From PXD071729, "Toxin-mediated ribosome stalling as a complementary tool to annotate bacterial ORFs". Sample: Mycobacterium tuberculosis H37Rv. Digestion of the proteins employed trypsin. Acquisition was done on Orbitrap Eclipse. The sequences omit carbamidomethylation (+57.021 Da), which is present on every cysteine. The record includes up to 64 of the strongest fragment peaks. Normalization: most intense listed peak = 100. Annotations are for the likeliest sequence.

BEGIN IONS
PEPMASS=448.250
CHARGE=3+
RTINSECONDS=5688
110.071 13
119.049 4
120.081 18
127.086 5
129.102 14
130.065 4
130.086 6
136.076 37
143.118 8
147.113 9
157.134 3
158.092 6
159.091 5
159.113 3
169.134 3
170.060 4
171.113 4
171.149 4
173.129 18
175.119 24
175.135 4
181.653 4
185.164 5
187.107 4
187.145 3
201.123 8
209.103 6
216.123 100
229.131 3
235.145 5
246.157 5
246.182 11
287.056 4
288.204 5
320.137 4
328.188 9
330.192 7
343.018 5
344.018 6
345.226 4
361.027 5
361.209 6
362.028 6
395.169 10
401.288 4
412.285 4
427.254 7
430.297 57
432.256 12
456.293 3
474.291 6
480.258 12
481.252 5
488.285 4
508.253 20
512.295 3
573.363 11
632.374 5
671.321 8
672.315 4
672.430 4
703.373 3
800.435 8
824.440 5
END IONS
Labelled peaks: y1 +K at 147.113, y2 +V at 246.182, y3 +D at 361.209, y4 +I at 474.291, y5 +V at 573.363, y6 +V at 672.430, b2 +HA at 209.103, b4 +EG at 395.169, b5 +I at 508.253, b6 +Y at 671.321, y1-H2O at 129.102, y1-NH3 at 130.086, b3-H2O at 320.137, a5 at 480.258, internal VID at 328.188, internal VVID at 427.254, imm. H at 110.071, imm. Y at 136.076
Proposed sequence: HAEGIYVVIDVK
Chance of being right: 0.99
Mods: none
Molecular formula: C62H99N15O18
Calculated monoisotopic mass: 1341.7293 Da
Explained intensity: 32%
Cleavages seen: 9 of 11
Neutral mass: 1341.728 Da
Order taken from the database: H1-A2, E3-G4